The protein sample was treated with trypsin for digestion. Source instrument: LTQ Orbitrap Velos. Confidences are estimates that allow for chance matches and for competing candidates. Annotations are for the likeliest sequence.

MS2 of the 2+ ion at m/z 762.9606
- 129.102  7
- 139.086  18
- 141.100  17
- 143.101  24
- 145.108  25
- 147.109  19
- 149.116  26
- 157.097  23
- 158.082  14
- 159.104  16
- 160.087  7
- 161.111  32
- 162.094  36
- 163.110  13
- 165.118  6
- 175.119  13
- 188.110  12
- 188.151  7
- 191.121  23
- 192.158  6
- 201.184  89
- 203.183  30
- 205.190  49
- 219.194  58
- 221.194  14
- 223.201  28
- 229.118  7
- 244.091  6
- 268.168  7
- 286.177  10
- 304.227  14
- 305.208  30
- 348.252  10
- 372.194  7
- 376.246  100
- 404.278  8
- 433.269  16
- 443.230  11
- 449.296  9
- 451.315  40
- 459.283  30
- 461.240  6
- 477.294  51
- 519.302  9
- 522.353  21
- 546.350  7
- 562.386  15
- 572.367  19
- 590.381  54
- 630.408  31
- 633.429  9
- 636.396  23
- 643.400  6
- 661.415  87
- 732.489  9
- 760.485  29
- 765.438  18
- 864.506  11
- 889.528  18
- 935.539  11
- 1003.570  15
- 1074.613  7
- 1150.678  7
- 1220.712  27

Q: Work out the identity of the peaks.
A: 451.315 is y1 +K(itraq8) | 522.353 is y2 +A | 636.396 is y3 +N | 765.438 is y4 +E | 864.506 is y5 +V | 935.539 is y6 +A | 376.246 is b1 +(itraq8)-A | 477.294 is b2 +T | 590.381 is b3 +L | 661.415 is b4 +A | 760.485 is b5 +V | 889.528 is b6 +E | 1003.570 is b7 +N | 1074.613 is b8 +A | 459.283 is b2-H2O | 572.367 is b3-H2O | 643.400 is b4-H2O | 348.252 is a1 | 449.296 is a2 | 562.386 is a3 | 732.489 is a5 | 229.118 is int(VE) | 244.091 is int(EN) | 286.177 is int(TLA)

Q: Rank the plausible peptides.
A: (itraq8)-ATLAVENAK(itraq8) [99%]

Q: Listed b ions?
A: b1, b2, b3, b4, b5, b6, b7 and b8.

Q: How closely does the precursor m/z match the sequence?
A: m/z (calc) = 762.9639; error = -4.3 ppm.